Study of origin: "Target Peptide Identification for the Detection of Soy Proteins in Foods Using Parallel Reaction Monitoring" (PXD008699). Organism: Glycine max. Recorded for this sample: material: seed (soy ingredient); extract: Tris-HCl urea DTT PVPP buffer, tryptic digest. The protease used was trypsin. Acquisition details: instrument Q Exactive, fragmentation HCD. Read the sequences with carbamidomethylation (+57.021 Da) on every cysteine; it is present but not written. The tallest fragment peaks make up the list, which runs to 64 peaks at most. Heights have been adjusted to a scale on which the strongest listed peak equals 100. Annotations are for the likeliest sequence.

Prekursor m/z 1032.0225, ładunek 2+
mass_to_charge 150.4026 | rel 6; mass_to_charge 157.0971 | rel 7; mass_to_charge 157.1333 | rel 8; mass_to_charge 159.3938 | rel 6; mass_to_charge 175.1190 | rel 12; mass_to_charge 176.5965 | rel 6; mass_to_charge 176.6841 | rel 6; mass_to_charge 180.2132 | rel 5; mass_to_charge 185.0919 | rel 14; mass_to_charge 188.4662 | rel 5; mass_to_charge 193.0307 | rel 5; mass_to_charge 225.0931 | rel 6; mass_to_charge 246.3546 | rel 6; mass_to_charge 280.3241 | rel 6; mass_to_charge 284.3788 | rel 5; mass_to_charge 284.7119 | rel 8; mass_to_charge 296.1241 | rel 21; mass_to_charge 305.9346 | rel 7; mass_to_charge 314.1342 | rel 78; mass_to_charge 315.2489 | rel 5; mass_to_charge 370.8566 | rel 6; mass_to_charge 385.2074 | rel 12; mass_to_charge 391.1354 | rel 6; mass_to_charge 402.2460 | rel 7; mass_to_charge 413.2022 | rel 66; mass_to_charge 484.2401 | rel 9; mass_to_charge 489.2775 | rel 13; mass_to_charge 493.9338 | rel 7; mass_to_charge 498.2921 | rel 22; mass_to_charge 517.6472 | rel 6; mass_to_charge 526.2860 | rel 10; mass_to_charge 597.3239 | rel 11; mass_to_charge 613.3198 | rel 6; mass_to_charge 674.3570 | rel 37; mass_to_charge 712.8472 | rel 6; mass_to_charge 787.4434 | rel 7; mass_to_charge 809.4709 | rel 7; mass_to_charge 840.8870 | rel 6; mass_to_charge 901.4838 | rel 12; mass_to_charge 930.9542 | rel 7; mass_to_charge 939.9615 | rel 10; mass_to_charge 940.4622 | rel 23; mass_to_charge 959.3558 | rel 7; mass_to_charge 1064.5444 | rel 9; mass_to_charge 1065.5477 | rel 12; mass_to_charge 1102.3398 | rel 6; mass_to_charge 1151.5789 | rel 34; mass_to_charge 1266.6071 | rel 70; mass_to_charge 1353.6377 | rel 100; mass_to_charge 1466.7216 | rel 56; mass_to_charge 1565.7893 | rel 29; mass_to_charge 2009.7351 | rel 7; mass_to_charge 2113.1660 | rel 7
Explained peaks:
  157.0971 int PS-CO
  157.1333 a2
  175.1190 y1
  185.0919 int PS
  296.1241 int PSE-H2O
  314.1342 int PSE
  402.2460 y3
  413.2022 int PSEV
  489.2775 y4
  526.2860 int PSEVL
  597.3239 b6
  613.3198 int PSEVLS
  674.3570 y6
  787.4434 y7
  901.4838 y8
  930.9542 y17-H2O(2+)
  939.9615 y17(2+)
  1064.5444 y9
  1065.5477 y9+i
  1151.5789 y10
  1266.6071 y11
  1353.6377 y12
  1466.7216 y13
  1565.7893 y14
Best candidate: AIPSEVLSN[Deamidated]SYNLGQSQVR
Match probability: 99%
PTMs: deamidation on N9
Chemical formula: C88H143N25O32
Theoretical neutral mass: 2062.0331 Da
Precursor error: -1.3 ppm
Intensity explained: 74%
Cleavages seen: 13 of 18
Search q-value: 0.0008
Protein: Soybean glycinin A3-B4 subunit (Q39858)
Protein positions: 208-226
Protein's organism: Glycine max
Precursor neutral mass: 2062.030 Da
Order not shown by the fragments: A1-I2, P3-E5, G14-Q15, Q17-V18